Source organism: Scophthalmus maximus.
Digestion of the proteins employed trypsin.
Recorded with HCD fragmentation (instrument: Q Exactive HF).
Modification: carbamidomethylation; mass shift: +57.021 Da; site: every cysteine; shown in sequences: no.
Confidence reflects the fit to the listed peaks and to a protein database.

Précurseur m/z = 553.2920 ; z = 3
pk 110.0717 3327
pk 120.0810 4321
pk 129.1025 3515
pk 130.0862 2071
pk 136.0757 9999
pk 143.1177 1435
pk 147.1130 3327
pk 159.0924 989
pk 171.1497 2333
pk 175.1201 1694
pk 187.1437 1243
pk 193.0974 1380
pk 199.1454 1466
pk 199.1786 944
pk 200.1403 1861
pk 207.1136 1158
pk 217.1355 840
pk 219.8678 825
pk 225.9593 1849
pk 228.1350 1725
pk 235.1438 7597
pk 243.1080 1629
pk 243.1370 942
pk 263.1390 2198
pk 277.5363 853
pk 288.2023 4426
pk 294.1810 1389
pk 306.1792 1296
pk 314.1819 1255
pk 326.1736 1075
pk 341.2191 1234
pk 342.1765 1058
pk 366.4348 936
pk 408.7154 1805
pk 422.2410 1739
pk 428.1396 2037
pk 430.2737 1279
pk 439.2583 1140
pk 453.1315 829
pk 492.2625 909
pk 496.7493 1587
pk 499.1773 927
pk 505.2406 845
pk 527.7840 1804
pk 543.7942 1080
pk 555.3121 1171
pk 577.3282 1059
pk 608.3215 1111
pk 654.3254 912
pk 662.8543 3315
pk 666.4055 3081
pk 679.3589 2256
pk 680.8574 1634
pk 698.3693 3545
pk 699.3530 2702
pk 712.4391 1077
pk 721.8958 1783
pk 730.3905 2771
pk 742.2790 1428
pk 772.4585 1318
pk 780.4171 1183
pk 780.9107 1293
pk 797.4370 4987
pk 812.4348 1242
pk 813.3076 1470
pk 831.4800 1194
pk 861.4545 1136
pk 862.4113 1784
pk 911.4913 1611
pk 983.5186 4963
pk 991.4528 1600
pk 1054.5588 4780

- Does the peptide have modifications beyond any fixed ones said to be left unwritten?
  The answer is no.

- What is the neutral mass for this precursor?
  It is 1656.854 Da, since (m/z − 1.00728) × 3 gives that value.

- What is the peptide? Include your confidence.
  VYAGNVAWMHVLAAR 0.99

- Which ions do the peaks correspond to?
  175.12 (y1+), 430.27 (y4+), 666.41 (y6+), 797.44 (y7+), 983.52 (y8+), 492.26 (y8++), 1054.56 (y9+), 527.78 (y9++), 577.33 (y10++), 662.85 (y12++), 698.37 (y13++), 263.14 (b2+), 505.24 (b5+), 780.42 (y7-NH3+), 654.33 (y12-NH3++), 235.14 (a2+), 306.18 (a3+), 243.11 (internal AGN), 342.18 (internal AGNV), 110.07 (imm. H), 136.08 (imm. Y), 159.09 (imm. W)

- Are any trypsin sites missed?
  Zero.

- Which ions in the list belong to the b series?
  b2 and b5.

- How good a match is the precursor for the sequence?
  Theoretical m/z = 553.2926, thus error = -1.0 ppm.

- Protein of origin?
  3-beta hydroxysteroid dehydrogenase/isomerase domain-containing protein (F2P81_015307, A0A6A4SIE5), residues 255 to 269; number of other genes with the same peptide: 2.